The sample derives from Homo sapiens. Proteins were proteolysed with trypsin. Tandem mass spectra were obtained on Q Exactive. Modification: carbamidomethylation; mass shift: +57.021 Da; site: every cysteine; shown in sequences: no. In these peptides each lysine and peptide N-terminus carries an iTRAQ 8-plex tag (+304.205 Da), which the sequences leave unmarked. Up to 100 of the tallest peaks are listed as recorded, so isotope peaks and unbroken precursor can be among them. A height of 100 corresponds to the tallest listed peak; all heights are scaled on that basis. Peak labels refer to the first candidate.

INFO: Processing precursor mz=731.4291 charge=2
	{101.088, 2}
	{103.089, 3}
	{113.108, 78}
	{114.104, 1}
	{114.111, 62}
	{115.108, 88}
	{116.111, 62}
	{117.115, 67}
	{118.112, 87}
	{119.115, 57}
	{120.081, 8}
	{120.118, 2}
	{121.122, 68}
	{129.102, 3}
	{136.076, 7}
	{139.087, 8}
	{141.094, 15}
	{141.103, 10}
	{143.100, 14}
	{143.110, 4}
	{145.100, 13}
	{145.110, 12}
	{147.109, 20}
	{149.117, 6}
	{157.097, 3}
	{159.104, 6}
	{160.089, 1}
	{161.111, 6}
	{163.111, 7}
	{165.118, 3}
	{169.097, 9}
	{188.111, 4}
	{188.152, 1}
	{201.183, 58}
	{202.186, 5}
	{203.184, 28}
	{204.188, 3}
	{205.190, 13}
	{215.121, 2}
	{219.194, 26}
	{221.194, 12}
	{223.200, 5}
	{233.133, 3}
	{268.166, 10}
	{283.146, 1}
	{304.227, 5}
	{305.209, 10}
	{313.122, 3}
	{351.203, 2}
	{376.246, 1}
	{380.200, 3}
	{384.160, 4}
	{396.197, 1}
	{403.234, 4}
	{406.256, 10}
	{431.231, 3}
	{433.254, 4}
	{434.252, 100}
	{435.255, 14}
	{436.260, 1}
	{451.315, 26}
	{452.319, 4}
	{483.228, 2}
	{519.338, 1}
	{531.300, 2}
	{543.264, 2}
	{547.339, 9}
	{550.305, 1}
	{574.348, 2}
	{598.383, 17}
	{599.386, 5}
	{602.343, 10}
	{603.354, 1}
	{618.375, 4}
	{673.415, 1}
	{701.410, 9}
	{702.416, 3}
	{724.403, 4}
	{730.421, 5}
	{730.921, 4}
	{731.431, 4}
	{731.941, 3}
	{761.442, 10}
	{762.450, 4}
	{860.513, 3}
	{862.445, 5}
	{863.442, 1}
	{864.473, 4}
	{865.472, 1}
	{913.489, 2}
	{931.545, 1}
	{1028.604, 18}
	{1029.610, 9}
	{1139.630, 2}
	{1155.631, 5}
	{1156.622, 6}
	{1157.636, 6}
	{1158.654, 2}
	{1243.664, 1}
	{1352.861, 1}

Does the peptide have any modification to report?
None to report.

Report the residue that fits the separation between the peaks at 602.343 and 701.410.
That is a gap of 99.067, so it matches valine (V) (residue mass 99.068).

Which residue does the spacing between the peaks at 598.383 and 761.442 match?
The gap is 163.059, which matches tyrosine (Y), residue mass 163.063.

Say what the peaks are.
  451.315 y1 +K
  598.383 y2 +F
  761.442 y3 +Y
  860.513 y4 +V
  931.545 y5 +A
  1028.604 y6 +P
  434.252 b1 +E
  531.300 b2 +P
  602.343 b3 +A
  701.410 b4 +V
  864.473 b5 +Y
  406.256 a1
  574.348 a3
  673.415 a4
  731.431 parent 2+
  268.166 internal-PAV
  136.076 imm Y
  305.209 tag ion
  113.108 tag reporter
  114.104 tag reporter
  114.111 tag reporter
  115.108 tag reporter
  116.111 tag reporter
  117.115 tag reporter
  118.112 tag reporter
  119.115 tag reporter
  120.118 tag reporter
  121.122 tag reporter
  435.255 b1 isotope
  436.260 b1 2nd isotope
  452.319 y1 isotope
  599.386 y2 isotope
  702.416 b4 isotope
  762.450 y3 isotope
  865.472 b5 isotope
  1029.610 y6 isotope

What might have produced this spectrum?
1) EPAVYFK	0.99

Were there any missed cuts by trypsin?
Count: 0.

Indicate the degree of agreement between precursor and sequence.
Error in ppm: -3.6 (calculated m/z 731.4317).

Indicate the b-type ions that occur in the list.
b1, b2, b3, b4 and b5.